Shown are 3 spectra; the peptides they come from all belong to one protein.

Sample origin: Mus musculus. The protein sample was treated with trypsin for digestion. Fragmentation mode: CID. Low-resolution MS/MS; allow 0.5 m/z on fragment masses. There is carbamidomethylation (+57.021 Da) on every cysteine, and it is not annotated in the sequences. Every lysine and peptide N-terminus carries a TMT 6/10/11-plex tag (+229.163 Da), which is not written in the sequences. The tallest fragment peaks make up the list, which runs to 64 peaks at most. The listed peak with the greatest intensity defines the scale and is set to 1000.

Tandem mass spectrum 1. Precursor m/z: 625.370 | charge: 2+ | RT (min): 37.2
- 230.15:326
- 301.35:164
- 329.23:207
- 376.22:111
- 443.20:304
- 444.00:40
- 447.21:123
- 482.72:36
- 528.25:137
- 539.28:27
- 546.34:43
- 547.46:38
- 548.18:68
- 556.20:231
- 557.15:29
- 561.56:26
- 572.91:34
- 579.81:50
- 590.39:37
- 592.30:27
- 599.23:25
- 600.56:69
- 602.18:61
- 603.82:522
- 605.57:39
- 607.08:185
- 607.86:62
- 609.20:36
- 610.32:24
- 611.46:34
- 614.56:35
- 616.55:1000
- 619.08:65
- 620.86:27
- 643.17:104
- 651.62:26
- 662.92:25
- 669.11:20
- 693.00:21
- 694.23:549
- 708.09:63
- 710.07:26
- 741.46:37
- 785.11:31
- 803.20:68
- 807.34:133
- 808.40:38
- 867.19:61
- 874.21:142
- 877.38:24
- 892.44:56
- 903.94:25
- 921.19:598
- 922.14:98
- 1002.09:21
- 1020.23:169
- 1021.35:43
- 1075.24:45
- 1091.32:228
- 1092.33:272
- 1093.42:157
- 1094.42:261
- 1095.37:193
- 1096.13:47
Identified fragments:
* 376.22 = y1
* 447.21 = y2
* 607.08 = y3
* 694.23 = y4
* 807.34 = y5
* 921.19 = y6
* 329.23 = b1
* 443.20 = b2
* 556.20 = b3
* 643.17 = b4
* 803.20 = b5
* 874.21 = b6
* 539.28 = b3-NH3
* 301.35 = a1
* 528.25 = a3
* 616.55 = precursor-H2O^2
* 444.00 = b2 iso1
* 557.15 = b3 iso1
* 808.40 = y5 iso1
* 922.14 = y6 iso1
Best match: VNISCAK
Estimated confidence: 99%

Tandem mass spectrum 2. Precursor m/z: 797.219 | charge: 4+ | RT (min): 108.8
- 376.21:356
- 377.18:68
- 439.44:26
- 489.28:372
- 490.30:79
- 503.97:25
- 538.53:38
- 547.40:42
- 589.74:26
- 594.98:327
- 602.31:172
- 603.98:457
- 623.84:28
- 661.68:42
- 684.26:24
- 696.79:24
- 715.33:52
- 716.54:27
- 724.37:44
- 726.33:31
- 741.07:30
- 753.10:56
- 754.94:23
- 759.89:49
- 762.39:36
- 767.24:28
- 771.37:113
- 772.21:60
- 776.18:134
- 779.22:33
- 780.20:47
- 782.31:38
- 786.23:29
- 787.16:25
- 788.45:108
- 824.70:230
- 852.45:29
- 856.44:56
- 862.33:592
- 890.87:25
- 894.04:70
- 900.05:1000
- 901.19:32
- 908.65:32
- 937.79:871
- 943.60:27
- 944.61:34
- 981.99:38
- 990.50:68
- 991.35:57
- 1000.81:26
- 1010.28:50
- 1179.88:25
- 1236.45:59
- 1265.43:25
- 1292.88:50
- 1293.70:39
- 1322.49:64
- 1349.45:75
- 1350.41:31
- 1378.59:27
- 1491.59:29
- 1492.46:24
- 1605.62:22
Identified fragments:
* 376.21 = y1
* 489.28 = y2
* 602.31 = y3
* 943.60 = y6
* 990.50 = y17^2
* 547.40 = b8^2
* 603.98 = b9^2
* 724.37 = b12^2
* 753.10 = b13^2
* 908.65 = b16^2
* 1292.88 = b23^2
* 1349.45 = b24^2
* 594.98 = b9-H2O^2
* 377.18 = y1 iso1
* 490.30 = y2 iso1
Best match: NLVHAIESLPGSGPLTALDQDLLLLK
Estimated confidence: 99%

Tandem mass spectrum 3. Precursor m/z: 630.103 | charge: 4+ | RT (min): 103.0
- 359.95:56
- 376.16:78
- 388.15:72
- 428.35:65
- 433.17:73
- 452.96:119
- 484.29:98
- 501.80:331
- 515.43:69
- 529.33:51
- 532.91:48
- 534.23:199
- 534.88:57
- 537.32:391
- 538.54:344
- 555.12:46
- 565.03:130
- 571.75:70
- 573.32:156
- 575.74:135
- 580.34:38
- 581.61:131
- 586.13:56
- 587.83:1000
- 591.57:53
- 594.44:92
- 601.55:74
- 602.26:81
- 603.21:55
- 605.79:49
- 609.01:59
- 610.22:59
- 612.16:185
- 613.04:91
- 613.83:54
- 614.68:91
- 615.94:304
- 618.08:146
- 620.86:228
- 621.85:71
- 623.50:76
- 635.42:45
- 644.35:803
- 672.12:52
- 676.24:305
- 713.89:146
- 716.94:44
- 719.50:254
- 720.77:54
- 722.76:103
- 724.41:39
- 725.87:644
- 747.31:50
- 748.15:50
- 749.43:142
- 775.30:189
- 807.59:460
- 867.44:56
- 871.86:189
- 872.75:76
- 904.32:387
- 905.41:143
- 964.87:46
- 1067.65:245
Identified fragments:
* 376.16 = y1
* 501.80 = y6^2
* 537.32 = y7^2
* 587.83 = y8^2
* 644.35 = y9^2
* 725.87 = y10^2
* 484.29 = y10^3
* 807.59 = y11^2
* 871.86 = y12^2
* 581.61 = y12^3
* 614.68 = y13^3
* 529.33 = b3
* 676.24 = b4
* 775.30 = b5
* 904.32 = b6
* 1067.65 = b7
* 534.23 = b7^2
* 615.94 = b8^2
* 722.76 = b10^2
* 964.87 = b14^2
* 713.89 = b10-H2O^2
* 749.43 = b11-H2O^2
* 905.41 = b6 iso1
Best match: VISFVEYYLTAFHEGRK
Estimated confidence: 99%

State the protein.
Oxysterol-binding protein-related protein 10 (Osbpl10, S4R1M9).

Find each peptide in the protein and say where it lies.
NLVHAIESLPGSGPLTALDQDLLLLK (256-281), VISFVEYYLTAFHEGRK (457-473), VNISCAK (613-619).

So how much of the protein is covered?
Sequence coverage: 50/766 residues, 7%.